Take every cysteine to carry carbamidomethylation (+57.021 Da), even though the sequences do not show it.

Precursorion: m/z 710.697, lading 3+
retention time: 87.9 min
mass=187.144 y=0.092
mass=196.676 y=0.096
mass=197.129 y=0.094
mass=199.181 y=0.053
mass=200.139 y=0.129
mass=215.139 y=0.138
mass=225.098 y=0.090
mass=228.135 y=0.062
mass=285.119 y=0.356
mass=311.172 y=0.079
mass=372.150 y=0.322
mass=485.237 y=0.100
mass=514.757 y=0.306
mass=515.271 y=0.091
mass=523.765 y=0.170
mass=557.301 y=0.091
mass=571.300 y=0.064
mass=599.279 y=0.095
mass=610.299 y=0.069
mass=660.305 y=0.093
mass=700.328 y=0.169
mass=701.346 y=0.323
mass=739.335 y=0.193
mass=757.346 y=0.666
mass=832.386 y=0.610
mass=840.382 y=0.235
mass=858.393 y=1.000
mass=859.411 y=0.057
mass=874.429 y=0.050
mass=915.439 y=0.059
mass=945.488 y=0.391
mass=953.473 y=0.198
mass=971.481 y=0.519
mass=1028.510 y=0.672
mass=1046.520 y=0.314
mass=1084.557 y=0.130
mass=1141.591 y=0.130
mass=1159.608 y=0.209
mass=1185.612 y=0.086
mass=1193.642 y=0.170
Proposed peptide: TAKDVADMLTLLTGTNLSHE
Assignment confidence: 99%
Other possibilities: none found
PTMs: none; Monoisotopic mass: 2129.0674 Da; Matched intensity: 86%; Bonds covered: 13 of 19; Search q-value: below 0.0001; Protein: Amidase domain-containing protein (SMACR_07005, A0A8S8ZT19); Taxon: Sordaria macrospora; Neutral mass: 2129.069 Da; Cleavage: one end was not made by the enzyme; Order not shown by the fragments: T1-K3, D4-D7, H19-E20
Assigned peaks: 858.393 y8, 1028.510 b10-18, 757.346 y7, 832.386 b8, 971.481 y9, 285.119 y2, 701.346 b7, 372.150 y3, 1046.520 b10, 514.757 b10-18^2+, 840.382 y8-18, 1159.608 b11, 953.473 y9-18, 739.335 y7-18, 523.765 b10^2+, 700.328 y6, 215.139 internal LT, 1084.557 y10, 1141.591 b11-18, 200.139 internal AK, 485.237 y4, 599.279 y5, 197.129 internal LT-18, 187.144 internal LT-28, 225.098 internal SH, 1185.612 y11, 571.300 b11-18^2+, 228.135 internal NL, 915.439 y17^2+

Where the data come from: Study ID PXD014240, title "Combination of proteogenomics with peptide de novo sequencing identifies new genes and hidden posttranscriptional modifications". Species of origin: Sordaria macrospora. The sample: strain: R19027 (wild type); genotype: wild type; genome: PRJNA391581; material: mycelium; time: 7 days; medium: BMM liquid medium; method: trypsin digestion, pH 8. Protein cleavage by trypsin.